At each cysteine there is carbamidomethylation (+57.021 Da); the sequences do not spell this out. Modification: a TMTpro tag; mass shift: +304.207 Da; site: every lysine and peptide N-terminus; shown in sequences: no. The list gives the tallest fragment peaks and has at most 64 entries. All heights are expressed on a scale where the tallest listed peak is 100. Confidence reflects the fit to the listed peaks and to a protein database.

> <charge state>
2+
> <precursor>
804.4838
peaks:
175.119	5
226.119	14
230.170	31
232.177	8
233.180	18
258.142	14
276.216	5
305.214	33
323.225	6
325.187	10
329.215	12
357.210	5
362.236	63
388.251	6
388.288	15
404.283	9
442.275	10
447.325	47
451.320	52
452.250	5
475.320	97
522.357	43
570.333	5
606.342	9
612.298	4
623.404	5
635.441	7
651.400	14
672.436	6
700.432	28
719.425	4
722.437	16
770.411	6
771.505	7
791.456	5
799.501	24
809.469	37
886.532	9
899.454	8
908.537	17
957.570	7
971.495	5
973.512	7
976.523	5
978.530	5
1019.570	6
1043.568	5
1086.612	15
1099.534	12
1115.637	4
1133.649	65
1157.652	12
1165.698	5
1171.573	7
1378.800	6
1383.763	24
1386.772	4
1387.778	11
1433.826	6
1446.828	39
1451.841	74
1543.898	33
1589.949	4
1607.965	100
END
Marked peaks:
ion	m/z
precursor	1607.97
b2	475.32
y8	1133.65
b1	362.24
y1	451.32
a2	447.33
y2	522.36
y5	809.47
tag ion	305.21
b4	700.43
b5	799.50
y6	908.54
y4	722.44
b8	1086.61
y3	651.40
PQ internal	226.12
b9	1157.65
PQV internal	325.19
b6	886.53
b7	957.57
a5	771.51
a4	672.44
y7-NH3	1019.57
y5-H2O	791.46
PQVSAE internal	612.30
y8-H2O	1115.64
Assignment: GLPQVSAEAK
Probability: 99%
Runners-up: -
Elemental formula: C59[13C]14H124N14[15N]4O21
Calculated mass: 1606.9540 Da
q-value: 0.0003
Protein match: F-actin-monooxygenase MICAL3 isoform X1 (LOC103064154, A0A9F2WFA3)
Precursor neutral mass: 1606.953 Da

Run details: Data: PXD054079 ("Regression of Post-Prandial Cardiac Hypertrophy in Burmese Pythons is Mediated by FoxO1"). Species sampled: Python bivittatus. The sample: material: heart ventricle tissue; mixed: pooled feeding timepoints (TMT multiplex). The peptides come from proteins digested with trypsin. The mass spectrometer was Q Exactive HF-X. Where isotope peaks gave a fragment's charge, it was converted to its singly charged m/z.